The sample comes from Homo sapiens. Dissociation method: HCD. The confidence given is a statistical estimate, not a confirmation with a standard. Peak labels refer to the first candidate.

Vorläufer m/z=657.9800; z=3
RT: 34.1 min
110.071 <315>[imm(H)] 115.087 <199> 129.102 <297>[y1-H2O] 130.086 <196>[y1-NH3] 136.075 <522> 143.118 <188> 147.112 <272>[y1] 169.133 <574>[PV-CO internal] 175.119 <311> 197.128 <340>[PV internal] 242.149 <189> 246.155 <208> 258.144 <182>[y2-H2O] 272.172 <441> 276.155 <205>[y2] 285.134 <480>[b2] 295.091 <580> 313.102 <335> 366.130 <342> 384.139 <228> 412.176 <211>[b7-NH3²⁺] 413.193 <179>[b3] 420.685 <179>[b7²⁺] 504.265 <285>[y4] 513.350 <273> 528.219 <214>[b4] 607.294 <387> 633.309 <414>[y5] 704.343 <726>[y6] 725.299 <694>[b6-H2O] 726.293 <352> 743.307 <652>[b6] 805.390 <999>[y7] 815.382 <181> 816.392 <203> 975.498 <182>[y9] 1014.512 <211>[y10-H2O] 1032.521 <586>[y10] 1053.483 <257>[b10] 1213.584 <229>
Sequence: FHQDQSPVGGLTAEDIEK as its M+1 isotope
Match confidence: 90%
Next best: -
Modifications: none
Matched intensity: 63%
Cleavages seen: 14 of 17
Order taken from the database: F1-H2, Q5-S6, D15-I16